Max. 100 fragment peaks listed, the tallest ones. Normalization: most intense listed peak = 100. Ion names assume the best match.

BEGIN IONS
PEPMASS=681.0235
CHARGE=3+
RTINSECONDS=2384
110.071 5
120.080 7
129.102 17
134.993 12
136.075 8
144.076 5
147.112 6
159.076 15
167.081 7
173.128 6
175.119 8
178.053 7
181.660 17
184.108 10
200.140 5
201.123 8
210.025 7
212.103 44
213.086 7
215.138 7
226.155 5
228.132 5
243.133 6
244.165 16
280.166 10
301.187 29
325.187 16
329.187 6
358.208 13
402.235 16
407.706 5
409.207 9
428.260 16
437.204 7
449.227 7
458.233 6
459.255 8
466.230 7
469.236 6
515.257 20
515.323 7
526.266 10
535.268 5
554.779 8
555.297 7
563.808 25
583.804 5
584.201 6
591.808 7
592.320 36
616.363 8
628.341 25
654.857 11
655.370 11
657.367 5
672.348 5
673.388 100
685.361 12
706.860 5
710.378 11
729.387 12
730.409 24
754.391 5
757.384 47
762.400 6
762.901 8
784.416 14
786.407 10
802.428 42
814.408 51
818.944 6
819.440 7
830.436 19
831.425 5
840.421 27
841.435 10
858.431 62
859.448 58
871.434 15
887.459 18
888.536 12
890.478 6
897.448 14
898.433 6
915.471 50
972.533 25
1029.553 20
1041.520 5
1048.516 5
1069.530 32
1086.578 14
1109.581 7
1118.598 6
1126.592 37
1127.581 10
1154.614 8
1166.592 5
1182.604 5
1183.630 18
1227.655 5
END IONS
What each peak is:
y1 147.112
y2 244.165
y3 301.187
y4 402.235
y5 515.323
y6 616.363
y7 673.388
y8 859.448
y9 972.533
y10 1086.578
y11 1183.630
y11^2 592.320
b5 515.257
b6 628.341
b7 757.384
b8 858.431
b10 1069.530
b10^2 535.268
b11 1182.604
b11^2 591.808
y1-H2O 129.102
y2-H2O 226.155
y8-H2O 841.435
y11-NH3^2 583.804
b8-H2O 840.421
b9-H2O^2 469.236
b10-H2O^2 526.266
a7 729.387
a8 830.436
a11 1154.614
int(GT) 159.076
int(PN-CO) 184.108
int(NL-CO) 200.140
int(PN) 212.103
int(TL) 215.138
int(NL) 228.132
int(IE) 243.133
int(PNL) 325.187
int(SRVD) 458.233
First choice: GSRVDIETPNLE[Carbamidomethyl]GTLTGPK (confidence 75%)
Precursor neutral mass: 2040.049 Da

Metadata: The origin of the sample is Mus musculus. Sample conditions: material: keratinocytes; genotype: Cre-inducible TurboID-MAP3K1 transgenic. The peptides result from digestion with trypsin. The fragmentation method was HCD, and the measurements were made on Orbitrap Eclipse.